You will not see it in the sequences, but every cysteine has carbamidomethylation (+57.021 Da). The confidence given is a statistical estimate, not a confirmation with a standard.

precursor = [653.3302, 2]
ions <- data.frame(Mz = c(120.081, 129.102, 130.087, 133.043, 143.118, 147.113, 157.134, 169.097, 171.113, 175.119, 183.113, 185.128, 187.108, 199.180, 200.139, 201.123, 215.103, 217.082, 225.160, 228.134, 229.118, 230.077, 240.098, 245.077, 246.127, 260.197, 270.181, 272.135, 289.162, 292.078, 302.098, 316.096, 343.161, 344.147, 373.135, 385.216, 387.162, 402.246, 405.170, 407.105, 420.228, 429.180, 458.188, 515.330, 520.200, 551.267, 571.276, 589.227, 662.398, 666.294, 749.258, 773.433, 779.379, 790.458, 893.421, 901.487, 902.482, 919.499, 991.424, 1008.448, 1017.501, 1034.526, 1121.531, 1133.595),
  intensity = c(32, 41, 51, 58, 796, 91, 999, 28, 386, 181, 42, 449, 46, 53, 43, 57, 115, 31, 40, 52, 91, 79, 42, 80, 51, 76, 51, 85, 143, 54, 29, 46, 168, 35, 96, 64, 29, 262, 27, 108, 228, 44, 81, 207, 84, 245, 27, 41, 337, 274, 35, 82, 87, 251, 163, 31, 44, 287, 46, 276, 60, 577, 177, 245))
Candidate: AIIDNIDMCIK (confidence 99%)
Matched intensity: 40%
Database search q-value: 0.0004
Order taken from the database: A1-I2
Peak assignments: y1 at 147.113; y2 at 260.197; y3 at 420.228; y4 at 551.267; y5 at 666.294; y6 at 779.379; y7 at 893.421; y8 at 1008.448; y9 at 1121.531; b2 at 185.128; y1-18 at 129.102; y1-17 at 130.087; y8-17 at 991.424; a2 at 157.134; IDN internal at 343.161; DMC internal at 407.105; DNID internal at 458.188; immonium C(cam) at 133.043

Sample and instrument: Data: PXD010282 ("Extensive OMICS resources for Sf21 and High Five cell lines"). Species in the dataset: Spodoptera frugiperda and Trichoplusia ni. The sample: strain: Sf21; material: cells; extract: tryptic peptides, high pH reversed-phase prefractionated; method: MaxQuant Andromeda peak list, HCD FTMS. Digested with trypsin. Where isotope peaks gave a fragment's charge, it was converted to its singly charged m/z.